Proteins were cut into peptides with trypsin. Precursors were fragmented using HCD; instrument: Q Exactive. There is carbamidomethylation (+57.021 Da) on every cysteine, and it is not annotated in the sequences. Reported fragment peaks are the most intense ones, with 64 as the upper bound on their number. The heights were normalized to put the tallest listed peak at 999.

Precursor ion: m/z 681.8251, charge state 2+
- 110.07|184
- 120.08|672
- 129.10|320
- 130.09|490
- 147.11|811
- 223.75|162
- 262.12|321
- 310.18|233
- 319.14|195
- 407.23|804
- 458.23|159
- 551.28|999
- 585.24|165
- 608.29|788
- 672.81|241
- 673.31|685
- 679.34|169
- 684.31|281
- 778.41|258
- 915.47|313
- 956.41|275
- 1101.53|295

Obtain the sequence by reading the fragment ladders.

The precursor appears at m/z 681.8251 with charge 2+; its neutral mass is 1361.636 Da.

y series, reading in from the C-terminus, initial value water plus a proton (19.018):
y1 147.11: +128.09 = K
y2 310.18: +163.07 = Y
y3 407.23: +97.05 = P
y5 551.28: +144.05 = a gap that may be G + S (this step gives no order)
y6 679.34: +128.06 = Q
y7 778.41: +99.07 = V
y8 915.47: +137.06 = H
y ion 1101.53: +186.06 = a gap that may be W, or A + D, or E + G (this step gives no order)
Remaining mass between the last y ion and MH+: 261.11 = a gap that may be F + N (this step gives no order)

b ions in order from the N-terminus, measured from a proton (1.007):
b2 262.12: +261.11 = a gap that may be F + N (this step gives no order)
b3 319.14: +57.02 = G
b5 585.24: +266.10 = a gap that may be E + H (this step gives no order)
b6 684.31: +99.07 = V
b ion 956.41: +272.10 = a gap that this step does not resolve
Step from the last b ion to MH+ less water: 388.22 = a gap that this step does not resolve

The complement of y 915.47 lies 129.04 from b 319.14: E

That gives (261.11 Da)GEHVQ(144.05 Da)PYK; these steps do not settle the rest.

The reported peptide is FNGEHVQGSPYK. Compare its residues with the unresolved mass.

The gap of 261.11 is FN, calculated 261.111.
The gap of 144.05 is GS, calculated 144.053.
Calculated mass 1361.636 Da; observed 1361.636 Da.

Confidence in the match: 99%
Annotated peaks: {"immonium H": 110.07, "immonium F": 120.08, "y1-H2O+": 129.10, "y1-NH3+": 130.09, "y1+": 147.11, "b2+": 262.12, "y2+": 310.18, "b3+": 319.14, "y3+": 407.23, "y8++": 458.23, "y5+": 551.28, "b5+": 585.24, "y11++": 608.29, "precursor-H2O++": 672.81, "precursor-NH3++": 673.31, "y6+": 679.34, "b6+": 684.31, "y7+": 778.41, "y8+": 915.47, "b9+": 956.41, "y10+": 1101.53}